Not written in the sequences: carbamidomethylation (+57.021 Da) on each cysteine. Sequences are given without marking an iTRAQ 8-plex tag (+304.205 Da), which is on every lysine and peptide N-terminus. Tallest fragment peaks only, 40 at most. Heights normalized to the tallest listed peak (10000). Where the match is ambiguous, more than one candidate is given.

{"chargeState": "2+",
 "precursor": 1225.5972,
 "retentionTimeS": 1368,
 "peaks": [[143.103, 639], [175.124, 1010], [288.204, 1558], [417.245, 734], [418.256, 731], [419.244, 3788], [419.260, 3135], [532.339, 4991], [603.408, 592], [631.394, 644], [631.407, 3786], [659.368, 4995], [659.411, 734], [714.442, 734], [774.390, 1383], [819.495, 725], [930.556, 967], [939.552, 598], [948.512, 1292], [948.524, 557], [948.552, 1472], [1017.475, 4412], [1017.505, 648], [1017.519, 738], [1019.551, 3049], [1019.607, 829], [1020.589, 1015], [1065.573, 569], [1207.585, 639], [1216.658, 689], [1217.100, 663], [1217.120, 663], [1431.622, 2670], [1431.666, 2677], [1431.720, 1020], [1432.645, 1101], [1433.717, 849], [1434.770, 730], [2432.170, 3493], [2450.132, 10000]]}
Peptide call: NIVTSEAPTTDNEDLEELR (0.99)
Calculated mass: 2449.2127 Da | Bond coverage: 11 of 18 | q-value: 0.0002 | From protein: Ubiquitin-like modifier-activating enzyme 5 (Ahy_B09g094609, A0A444XBY6) | Precursor neutral mass: 2449.180 Da | Order taken from the database: T4-S5, P8-D11, N12-E13, L15-E16, L18-R19
Marked peaks: {"y2": 288.204, "y3": 417.245, "b1": 419.260, "b2": 532.339, "a3": 603.408, "b3": 631.407, "y5": 659.368, "b4-H2O": 714.442, "y6": 774.390, "b5": 819.495, "b6": 948.524, "y8": 1017.475, "b7": 1019.551, "p-NH3++": 1217.100, "y12": 1431.666, "b11": 1433.717}

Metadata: The sample was obtained from Arachis hypogaea. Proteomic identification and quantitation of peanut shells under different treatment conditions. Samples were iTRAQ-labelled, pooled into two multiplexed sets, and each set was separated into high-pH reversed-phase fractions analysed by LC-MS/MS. Recorded for this sample: run type: fraction series; material: shell; extract: high-pH reversed-phase peptide fraction; itraq channels: mixed treatment conditions. Digestion: trypsin. The instrument was TripleTOF 5600.